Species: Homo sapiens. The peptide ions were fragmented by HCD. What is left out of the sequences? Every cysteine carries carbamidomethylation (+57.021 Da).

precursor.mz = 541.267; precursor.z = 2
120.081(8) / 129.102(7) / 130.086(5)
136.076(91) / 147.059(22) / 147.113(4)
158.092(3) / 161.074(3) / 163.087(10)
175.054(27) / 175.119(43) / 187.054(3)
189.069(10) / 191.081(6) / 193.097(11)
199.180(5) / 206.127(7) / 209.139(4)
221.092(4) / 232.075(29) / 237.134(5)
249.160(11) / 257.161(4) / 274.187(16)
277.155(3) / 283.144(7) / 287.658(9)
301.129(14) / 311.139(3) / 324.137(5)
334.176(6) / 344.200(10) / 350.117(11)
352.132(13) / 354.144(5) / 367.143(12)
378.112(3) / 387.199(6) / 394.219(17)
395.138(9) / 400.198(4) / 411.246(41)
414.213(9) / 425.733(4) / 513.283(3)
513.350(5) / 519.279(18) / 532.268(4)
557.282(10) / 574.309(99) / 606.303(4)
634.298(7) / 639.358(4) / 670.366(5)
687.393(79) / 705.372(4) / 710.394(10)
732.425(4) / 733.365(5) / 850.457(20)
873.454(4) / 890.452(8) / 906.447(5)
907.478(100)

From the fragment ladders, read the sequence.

Precursor m/z 541.267 at 2+ works out to 1080.519 Da neutral mass.

y ladder, read from the C-terminal end, beginning with water plus a proton (19.018):
y1 175.119: +156.101 = R
y2 274.187: +99.068 = V
y3 411.246: +137.059 = H
y4 574.309: +163.063 = Y
y5 687.393: +113.084 = L/I
y6 850.457: +163.064 = Y
y7 907.478: +57.021 = G
Intact peptide (MH+) less the final y ion: 174.05 = perhaps S + S

b series from the N-terminal end, starting value H+ (1.007):
b(n) 175.054: +174.047 = perhaps S + S
b(n) 232.075: +57.021 = G
b(n) 395.138: +163.063 = Y

From these steps alone: <174.047>GYLYHVR. L is written for L/I.

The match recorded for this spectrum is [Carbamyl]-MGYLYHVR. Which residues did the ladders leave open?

174.047 = [Carbamyl]-M (calculated 174.046)
Total: 1080.517 Da calculated, 1080.519 Da from the precursor.

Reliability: secure
Interpreted peaks:
136.076	imm Y
147.059	a1
158.092	y1-NH3
175.054	b1
175.119	y1
193.097	GY-CO internal
209.139	HV-CO internal
221.092	GY internal
232.075	b2
237.134	HV internal
249.160	YL-CO internal
257.161	y2-NH3
274.187	y2
277.155	YL internal
287.658	y4^2
301.129	YH internal
334.176	GYL internal
344.200	y5^2
367.143	a3
394.219	y3-NH3
395.138	b3
400.198	YHV internal
411.246	y3
414.213	LYH internal
425.733	y6^2
513.283	LYHV internal
557.282	y4-NH3
574.309	y4
670.366	y5-NH3
687.393	y5
850.457	y6
890.452	y7-NH3
907.478	y7